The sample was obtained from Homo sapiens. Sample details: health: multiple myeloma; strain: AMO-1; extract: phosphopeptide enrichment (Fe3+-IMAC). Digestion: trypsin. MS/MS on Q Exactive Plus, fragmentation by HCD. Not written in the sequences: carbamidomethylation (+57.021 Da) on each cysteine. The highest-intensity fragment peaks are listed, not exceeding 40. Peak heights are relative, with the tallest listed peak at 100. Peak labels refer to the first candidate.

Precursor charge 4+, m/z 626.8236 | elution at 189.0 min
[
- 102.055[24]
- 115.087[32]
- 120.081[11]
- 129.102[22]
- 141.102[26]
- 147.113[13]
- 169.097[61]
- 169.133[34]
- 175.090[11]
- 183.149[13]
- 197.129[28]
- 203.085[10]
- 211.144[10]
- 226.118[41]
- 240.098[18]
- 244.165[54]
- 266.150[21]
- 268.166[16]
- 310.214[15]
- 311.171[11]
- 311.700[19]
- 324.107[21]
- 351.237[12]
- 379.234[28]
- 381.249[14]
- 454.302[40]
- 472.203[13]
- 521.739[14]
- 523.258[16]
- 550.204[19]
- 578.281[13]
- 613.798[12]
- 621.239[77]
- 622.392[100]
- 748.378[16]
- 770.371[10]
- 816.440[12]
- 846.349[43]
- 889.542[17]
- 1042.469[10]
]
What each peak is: y1 = 147.113, y2 = 244.165, y4 = 454.302, y6 = 622.392, y6++ = 311.700, y9 = 889.542, b2 = 324.107, b4 = 550.204, b5 = 621.239, b7 = 846.349, b8++ = 472.203, b9 = 1042.469, b9++ = 521.739, b10++ = 578.281, b11++ = 613.798, y1-H2O = 129.102, b5-H3PO4 = 523.258, b7-H3PO4 = 748.378, int AP-CO = 141.102, int AP = 169.097, int PV-CO = 169.133, int AM-CO = 175.090, int PL-CO = 183.149, int PV = 197.129, int AM = 203.085, int PL = 211.144, int PQ = 226.118, int PAP = 266.150, int PAV = 268.166, int PVI = 310.214, int PAPL = 379.234, int PVIA = 381.249, Imm-E = 102.055
Peptide call: RS[+79.9663]PEAPQPVIAMEEPAVPAPLPK (prob. 99%)
Mods: phosphorylation on S2
Elemental formula: C109H179N28O35PS
Mass error: +4.3 ppm
Bond coverage: 13 of 22
Protein's organism: Homo sapiens
Measured neutral mass: 2503.265 Da